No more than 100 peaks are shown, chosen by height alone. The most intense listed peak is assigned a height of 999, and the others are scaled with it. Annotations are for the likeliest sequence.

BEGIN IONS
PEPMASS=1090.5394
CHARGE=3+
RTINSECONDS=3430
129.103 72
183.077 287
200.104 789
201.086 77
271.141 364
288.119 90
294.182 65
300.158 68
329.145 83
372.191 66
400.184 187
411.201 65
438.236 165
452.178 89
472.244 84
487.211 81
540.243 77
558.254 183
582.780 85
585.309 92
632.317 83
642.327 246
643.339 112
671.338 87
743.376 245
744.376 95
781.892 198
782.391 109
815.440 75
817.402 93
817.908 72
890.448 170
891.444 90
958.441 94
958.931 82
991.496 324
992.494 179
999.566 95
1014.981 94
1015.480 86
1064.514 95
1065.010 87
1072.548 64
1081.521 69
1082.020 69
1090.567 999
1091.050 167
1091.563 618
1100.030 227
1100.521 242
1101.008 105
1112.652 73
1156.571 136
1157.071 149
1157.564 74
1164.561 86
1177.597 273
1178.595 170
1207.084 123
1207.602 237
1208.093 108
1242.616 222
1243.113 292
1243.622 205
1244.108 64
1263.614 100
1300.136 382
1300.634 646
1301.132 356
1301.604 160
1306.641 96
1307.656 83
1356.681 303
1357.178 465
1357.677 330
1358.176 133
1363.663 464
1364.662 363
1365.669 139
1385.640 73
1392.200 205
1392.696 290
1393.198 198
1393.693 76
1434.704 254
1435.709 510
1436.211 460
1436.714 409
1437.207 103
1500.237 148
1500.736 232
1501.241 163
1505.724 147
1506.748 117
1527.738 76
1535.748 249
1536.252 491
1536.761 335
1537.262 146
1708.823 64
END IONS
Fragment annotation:
mz,ion
129.103,y1-H2O
183.077,b2-NH3
200.104,b2
271.141,b3
288.119,AES internal
294.182,y2
300.158,ALD internal
329.145,QAE internal
372.191,y7(2+)
400.184,b4
438.236,y4
487.211,b5
540.243,b6-H2O
558.254,b6
585.309,y5
642.327,y6
671.338,b7
743.376,y7
744.376,y7 13C
890.448,y8
891.444,y8 13C
958.441,b10
991.496,y9
992.494,y9 13C
1014.981,y20(2+)
1015.480,y20(2+) 13C
1064.514,y21(2+)
1065.010,y21(2+) 13C
1072.548,y10-H2O
1100.030,y22(2+)
1156.571,y23(2+)
1157.071,y23(2+) 13C
1157.564,y23(2+) 13C2
1177.597,y11
1178.595,y11 13C
1207.084,y24(2+)
1242.616,y25(2+)
1243.113,y25(2+) 13C
1243.622,y25(2+) 13C2
1300.136,y26(2+)
1300.634,y26(2+) 13C
1301.132,y26(2+) 13C2
1306.641,y12
1307.656,y12 13C
1356.681,y27(2+)
1357.178,y27(2+) 13C
1357.677,y27(2+) 13C2
1358.176,y27(2+) 13C3
1363.663,y13
1364.662,y13 13C
1365.669,y13 13C2
1392.200,y28(2+)
1392.696,y28(2+) 13C
1393.198,y28(2+) 13C2
1393.693,y28(2+) 13C3
1434.704,y14
1435.709,y29(2+)
1436.211,y29(2+) 13C
1436.714,y29(2+) 13C2
1437.207,y29(2+) 13C3
1500.237,y30(2+)
1500.736,y30(2+) 13C
1501.241,y30(2+) 13C2
1505.724,y15
1535.748,y31(2+)
1536.252,y31(2+) 13C
1536.761,y31(2+) 13C2
1537.262,y31(2+) 13C3
Putative IDs:
1. AQAESALDATIAVLADAMAAGESVTFTGFGSFK and a sodium ion in place of a proton (+21.982 Da), position not fixed by the fragments (good, 90%)
Source protein: DNA-binding protein HU (hup-2, Q72E15); Position in protein: 20-52; Protein's organism: Nitratidesulfovibrio vulgaris; Neutral mass: 3268.596 Da

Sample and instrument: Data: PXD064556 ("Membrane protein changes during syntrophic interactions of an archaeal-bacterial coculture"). Organisms in this study: Nitratidesulfovibrio vulgaris str. Hildenborough and Methanococcus maripaludis S2. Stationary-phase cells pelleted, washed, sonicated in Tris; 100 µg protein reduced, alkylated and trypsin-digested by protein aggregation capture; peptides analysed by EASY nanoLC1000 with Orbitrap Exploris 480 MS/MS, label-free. Sample details: material: whole cells; medium: CCMA medium, anaerobic, 37 °C; time: stationary phase. The proteins underwent trypsin digestion. Instrument: Orbitrap Exploris 480, HCD.